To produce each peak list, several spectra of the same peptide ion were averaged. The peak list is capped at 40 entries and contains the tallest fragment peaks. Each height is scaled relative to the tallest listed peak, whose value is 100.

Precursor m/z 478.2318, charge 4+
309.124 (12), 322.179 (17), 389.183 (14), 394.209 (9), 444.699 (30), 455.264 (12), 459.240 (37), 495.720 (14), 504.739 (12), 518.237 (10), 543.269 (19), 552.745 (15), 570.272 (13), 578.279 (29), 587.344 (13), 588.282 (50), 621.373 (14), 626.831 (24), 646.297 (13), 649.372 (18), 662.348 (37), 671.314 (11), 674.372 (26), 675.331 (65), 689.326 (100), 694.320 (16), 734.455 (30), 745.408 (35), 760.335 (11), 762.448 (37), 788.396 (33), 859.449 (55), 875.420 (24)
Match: GHNIHSNQFSVTEHFR (very strong)
PTMs: none | Formula: C83H120N28O25 | Theoretical neutral mass: 1908.8979 Da | Intensity explained: 44% | Bonds covered: 10 of 15
Labelled peaks:
322.179 → y2+ +FR
459.240 → y3+ +H
588.282 → y4+ +E
689.326 → y5+ +T
788.396 → y6+ +V
875.420 → y7+ +S
309.124 → b3+ +GHN
646.297 → b6+ +IHS
760.335 → b7+ +N
444.699 → b8++ +Q
518.237 → b9++ +F
570.272 → y4-H2O+
671.314 → y5-H2O+
552.745 → b10-H2O++

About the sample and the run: Sample from Zea mays. Which fragmentation method? CID.